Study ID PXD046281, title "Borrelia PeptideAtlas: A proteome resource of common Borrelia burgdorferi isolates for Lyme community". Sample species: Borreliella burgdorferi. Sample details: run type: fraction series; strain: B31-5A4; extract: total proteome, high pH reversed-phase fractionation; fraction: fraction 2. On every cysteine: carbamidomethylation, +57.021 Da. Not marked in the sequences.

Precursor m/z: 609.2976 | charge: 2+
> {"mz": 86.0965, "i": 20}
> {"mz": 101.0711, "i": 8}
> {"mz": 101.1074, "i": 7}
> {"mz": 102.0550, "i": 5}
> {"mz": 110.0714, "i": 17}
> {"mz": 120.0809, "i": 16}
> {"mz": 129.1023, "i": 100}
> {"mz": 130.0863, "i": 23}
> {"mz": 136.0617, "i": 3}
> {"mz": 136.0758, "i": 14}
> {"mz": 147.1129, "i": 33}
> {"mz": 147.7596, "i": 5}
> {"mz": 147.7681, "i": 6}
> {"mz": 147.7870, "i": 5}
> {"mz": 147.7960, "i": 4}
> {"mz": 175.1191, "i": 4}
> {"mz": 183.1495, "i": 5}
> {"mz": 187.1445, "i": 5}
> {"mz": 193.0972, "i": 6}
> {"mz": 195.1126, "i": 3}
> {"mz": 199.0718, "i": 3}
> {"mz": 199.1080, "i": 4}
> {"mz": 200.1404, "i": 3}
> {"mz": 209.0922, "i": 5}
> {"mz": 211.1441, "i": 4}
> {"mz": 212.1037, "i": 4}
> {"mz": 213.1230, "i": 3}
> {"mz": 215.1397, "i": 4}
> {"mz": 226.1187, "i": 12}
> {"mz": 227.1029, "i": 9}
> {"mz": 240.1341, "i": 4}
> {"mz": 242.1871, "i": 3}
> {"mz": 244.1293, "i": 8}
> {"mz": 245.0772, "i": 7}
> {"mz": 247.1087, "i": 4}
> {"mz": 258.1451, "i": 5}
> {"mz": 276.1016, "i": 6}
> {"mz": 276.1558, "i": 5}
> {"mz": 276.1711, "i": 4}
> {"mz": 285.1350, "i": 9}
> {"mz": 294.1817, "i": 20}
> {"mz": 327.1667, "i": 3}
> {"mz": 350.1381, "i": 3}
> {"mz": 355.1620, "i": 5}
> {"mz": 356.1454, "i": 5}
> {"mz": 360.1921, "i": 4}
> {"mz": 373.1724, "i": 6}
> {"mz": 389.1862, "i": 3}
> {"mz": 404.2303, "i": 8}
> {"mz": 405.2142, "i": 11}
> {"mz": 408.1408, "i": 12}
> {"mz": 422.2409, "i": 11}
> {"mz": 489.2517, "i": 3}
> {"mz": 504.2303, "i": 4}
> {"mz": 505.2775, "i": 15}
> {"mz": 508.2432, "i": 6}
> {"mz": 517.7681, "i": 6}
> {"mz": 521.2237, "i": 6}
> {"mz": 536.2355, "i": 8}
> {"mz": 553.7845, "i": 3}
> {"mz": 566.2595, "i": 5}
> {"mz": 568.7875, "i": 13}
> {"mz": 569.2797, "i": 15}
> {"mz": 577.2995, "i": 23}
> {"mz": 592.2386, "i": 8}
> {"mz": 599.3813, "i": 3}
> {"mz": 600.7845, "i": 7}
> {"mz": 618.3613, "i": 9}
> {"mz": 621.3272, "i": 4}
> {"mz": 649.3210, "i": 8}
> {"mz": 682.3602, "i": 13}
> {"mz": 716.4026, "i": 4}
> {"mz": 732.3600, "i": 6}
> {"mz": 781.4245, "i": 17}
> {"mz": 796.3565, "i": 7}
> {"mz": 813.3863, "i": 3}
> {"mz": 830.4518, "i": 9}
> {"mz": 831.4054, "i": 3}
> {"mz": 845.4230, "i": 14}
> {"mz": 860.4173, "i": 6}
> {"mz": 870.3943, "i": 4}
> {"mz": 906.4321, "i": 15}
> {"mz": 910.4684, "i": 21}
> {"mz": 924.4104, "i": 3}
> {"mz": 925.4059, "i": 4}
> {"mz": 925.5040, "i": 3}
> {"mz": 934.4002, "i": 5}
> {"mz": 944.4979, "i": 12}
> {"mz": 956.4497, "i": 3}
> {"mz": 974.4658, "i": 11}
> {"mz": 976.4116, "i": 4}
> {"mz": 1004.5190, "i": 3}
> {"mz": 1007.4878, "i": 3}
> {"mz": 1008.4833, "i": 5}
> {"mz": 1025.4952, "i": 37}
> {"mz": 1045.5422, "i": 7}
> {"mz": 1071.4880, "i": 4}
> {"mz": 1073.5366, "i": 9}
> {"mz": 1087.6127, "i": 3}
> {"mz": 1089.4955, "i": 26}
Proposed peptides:
#1 KDEYLM[+15.9949]QFK [99%]
Mods: oxidation on M6; Chemical formula: C55H84N12O17S; Calculated monoisotopic mass: 1216.5798 Da; Share of listed intensity explained: 69%; Bond coverage: 8 of 8
Labelled peaks: 129.1023 is y1-H2O | 1025.4952 is y8-CH4SO | 147.1129 is y1 | 1089.4955 is y8 | 577.2995 is precursor-CH4SO^2 | 130.0863 is y1-NH3 | 910.4684 is y7-CH4SO | 86.0965 is immonium L/I | 294.1817 is y2 | 781.4245 is y6-CH4SO | 120.0809 is immonium F | 505.2775 is y4-CH4SO | 569.2797 is y4 | 136.0758 is immonium Y | 845.4230 is y6 | 682.3602 is y5 | 226.1187 is b2-H2O | 408.1408 is DEY internal | 405.2142 is y3-NH3 | 974.4658 is y7 | 422.2409 is y3 | 618.3613 is y5-CH4SO | 227.1029 is b2-NH3 | 244.1293 is b2 | 404.2303 is y3-H2O | 536.2355 is b4 | 649.3210 is b5 | 101.0711 is immonium Q | 796.3565 is b6 | 101.1074 is a1 | 600.7845 is precursor-NH3^2 | 521.2237 is DEYL internal | 860.4173 is b7-CH4SO | 508.2432 is a4 | 732.3600 is b6-CH4SO | 373.1724 is b3 | 355.1620 is b3-H2O | 102.0550 is immonium E | 356.1454 is b3-NH3 | 1071.4880 is b8 | 621.3272 is a5 | 925.4059 is b7+i | 276.1711 is y2-H2O | 924.4104 is b7 | 1007.4878 is b8-CH4SO | 956.4497 is y7-H2O | 389.1862 is LM[+15.9949]Q internal